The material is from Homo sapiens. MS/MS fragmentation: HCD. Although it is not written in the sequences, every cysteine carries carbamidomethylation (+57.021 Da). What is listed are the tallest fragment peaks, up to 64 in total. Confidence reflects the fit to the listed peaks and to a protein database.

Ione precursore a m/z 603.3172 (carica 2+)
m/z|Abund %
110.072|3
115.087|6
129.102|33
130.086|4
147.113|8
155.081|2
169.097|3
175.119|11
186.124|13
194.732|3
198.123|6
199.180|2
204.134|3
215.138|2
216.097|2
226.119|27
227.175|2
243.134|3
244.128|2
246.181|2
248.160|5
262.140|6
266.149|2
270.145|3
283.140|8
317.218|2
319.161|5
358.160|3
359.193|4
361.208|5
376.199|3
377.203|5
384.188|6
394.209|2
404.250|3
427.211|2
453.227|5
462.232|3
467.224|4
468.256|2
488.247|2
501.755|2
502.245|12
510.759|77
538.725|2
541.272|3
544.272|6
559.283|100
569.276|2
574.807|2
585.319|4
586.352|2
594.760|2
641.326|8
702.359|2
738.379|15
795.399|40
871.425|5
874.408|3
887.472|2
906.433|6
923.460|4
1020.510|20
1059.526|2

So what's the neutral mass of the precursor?
Mass (neutral) 1204.620 Da, computed as (m/z − 1.00728) × 2.

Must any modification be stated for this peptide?
None.

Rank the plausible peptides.
  GKPQGPPPQGDK: firm

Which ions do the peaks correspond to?
y1-H2O at 129.102 | y1-NH3 at 130.086 | y1 at 147.113 | int. GP at 155.081 | b2-NH3 at 169.097 | b2 at 186.124 | int. PQ-CO at 198.123 | int. PQ at 226.119 | y2-H2O at 244.128 | y2 at 262.140 | b3-NH3 at 266.149 | int. PQG at 283.140 | y3 at 319.161 | b4-NH3 at 394.209 | y9-H2O++ at 453.227 | y9++ at 462.232 | b5 at 468.256 | y10-H2O++ at 501.755 | y10-NH3++ at 502.245 | y10++ at 510.759 | y5 at 544.272 | y11++ at 574.807 | y6 at 641.326 | y7 at 738.379 | y8 at 795.399 | b9 at 887.472 | y9-NH3 at 906.433 | y9 at 923.460 | y10 at 1020.510 | b11 at 1059.526

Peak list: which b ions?
b2, b5, b9 and b11.

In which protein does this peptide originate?
Basic salivary proline-rich protein 2 (PRB2, P02812), residues 96 to 107; number of other genes with the same peptide: 1.

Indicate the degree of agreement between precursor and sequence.
The mass error is -0.2 ppm, as the calculated m/z is 603.3173.

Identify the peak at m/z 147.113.
m/z 147.113 is due to y1, that is, the last residue (K), charge 1+.